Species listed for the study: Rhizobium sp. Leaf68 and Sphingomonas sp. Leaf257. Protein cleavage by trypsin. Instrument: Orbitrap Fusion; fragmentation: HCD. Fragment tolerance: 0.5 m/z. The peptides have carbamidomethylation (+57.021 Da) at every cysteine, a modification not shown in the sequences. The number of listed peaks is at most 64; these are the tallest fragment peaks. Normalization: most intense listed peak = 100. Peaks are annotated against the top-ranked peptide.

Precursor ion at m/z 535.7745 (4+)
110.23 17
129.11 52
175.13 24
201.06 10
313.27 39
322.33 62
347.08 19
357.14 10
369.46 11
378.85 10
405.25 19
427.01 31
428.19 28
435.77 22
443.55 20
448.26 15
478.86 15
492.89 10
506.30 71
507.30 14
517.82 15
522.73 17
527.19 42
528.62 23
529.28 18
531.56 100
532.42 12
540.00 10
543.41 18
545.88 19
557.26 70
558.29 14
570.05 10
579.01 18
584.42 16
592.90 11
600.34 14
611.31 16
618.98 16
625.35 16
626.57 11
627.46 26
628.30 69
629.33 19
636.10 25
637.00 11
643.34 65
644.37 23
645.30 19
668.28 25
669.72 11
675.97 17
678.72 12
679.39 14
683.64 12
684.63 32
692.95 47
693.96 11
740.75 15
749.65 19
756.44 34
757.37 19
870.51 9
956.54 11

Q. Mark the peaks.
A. y1 at 175.13 | y3 at 405.25 | y4 at 506.30 | y5 at 643.34 | y5++ at 322.33 | y8 at 956.54 | y8++ at 478.86 | y9++ at 543.41 | y10++ at 579.01 | b3 at 357.14 | b5 at 557.26 | b6 at 628.30 | b8 at 870.51 | b9++ at 492.89 | b11++ at 592.90 | b14++ at 749.65 | y5-H2O at 625.35 | b6-NH3 at 611.31 | a1 at 129.11 | a6 at 600.34 | b7++ or y6++ at 378.85 | b10++ or y14+++ at 528.62 | y12++ or b13++ at 692.95 | y6 or b7 at 756.44 | precursor-H2O++++ at 531.56 | Imm-H at 110.23 | y4 13C at 507.30 | b5 13C at 558.29 | b6 13C at 629.33 | y5 13C at 644.37

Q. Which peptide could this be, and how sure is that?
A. RAEAEAKNNAESLIHTTER
How sure: 99%